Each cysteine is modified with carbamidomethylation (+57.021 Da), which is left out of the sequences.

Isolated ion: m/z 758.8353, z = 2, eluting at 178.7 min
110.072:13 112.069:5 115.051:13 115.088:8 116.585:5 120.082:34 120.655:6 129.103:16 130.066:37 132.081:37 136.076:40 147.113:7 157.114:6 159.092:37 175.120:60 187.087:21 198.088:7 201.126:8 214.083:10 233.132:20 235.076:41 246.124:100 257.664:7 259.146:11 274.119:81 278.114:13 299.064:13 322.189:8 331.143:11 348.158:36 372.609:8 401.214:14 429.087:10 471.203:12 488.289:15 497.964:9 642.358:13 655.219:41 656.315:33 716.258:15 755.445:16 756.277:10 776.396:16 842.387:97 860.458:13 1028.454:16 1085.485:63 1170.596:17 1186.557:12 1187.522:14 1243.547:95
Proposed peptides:
- SWGTGWGENGYFR	confident, 99%
Mods: none | Formula: C70H89N19O20 | Precursor error: +1.9 ppm | Measured neutral mass: 1515.656 Da | Residues whose order the peaks leave open: S1-W2, G7-E8, N9-Y11
Peak assignments:
110.072 13 none
112.069 5 none
115.051 13 none
115.088 8 none
116.585 5 none
120.082 34 Imm-F
120.655 6 none
129.103 16 none
130.066 37 none
132.081 37 none
136.076 40 Imm-Y
147.113 7 none
157.114 6 none
159.092 37 Imm-W
175.120 60 y1
187.087 21 none
198.088 7 none
201.126 8 none
214.083 10 none
233.132 20 none
235.076 41 none
246.124 100 a2
257.664 7 none
259.146 11 none
274.119 81 b2
278.114 13 none
299.064 13 none
322.189 8 y2
331.143 11 b3
348.158 36 none
372.609 8 none
401.214 14 none
429.087 10 none
471.203 12 b5-H2O
488.289 15 none
497.964 9 none
642.358 13 none
655.219 41 none
656.315 33 y5
716.258 15 none
755.445 16 none
756.277 10 none
776.396 16 none
842.387 97 y7
860.458 13 none
1028.454 16 y8
1085.485 63 y9
1170.596 17 none
1186.557 12 none
1187.522 14 none
1243.547 95 y11

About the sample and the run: In terms of species, the sample is from Homo sapiens. The fragmentation method was HCD.